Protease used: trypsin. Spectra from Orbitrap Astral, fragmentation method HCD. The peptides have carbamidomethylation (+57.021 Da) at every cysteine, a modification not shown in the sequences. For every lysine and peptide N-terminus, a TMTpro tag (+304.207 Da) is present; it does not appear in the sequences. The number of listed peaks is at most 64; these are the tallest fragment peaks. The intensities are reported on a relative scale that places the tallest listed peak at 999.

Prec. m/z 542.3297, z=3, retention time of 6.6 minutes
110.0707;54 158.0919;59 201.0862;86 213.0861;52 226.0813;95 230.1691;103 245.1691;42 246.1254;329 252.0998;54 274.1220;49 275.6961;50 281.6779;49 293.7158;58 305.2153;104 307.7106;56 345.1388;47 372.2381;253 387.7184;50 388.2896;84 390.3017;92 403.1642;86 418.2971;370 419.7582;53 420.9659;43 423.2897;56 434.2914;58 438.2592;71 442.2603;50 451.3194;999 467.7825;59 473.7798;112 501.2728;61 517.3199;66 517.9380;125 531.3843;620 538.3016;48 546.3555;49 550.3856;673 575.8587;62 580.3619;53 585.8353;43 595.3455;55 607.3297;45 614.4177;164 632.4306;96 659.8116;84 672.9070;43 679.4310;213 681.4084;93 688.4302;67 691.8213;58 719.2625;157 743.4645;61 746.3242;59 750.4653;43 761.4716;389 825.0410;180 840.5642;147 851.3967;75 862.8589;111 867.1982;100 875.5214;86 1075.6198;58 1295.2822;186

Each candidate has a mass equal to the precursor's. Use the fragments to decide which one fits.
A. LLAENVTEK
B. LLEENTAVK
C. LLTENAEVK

The peptide is LLTENAEVK (C). Matching the b and y ions to the spectrum gives 5 for A, 5 for B and 10 for C.

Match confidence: very high, 99%
Peak identities: 201.09: AE internal; 275.70: y2++; 305.22: tag ion; 345.14: TEN internal; 390.30: a1; 418.30: b1; 434.29: y1-NH3; 451.32: y1; 531.38: b2; 550.39: y2; 595.35: y8-H2O++; 614.42: b3-H2O; 632.43: b3; 679.43: y3; 743.46: b4-H2O; 750.47: y4; 761.47: b4; 875.52: b5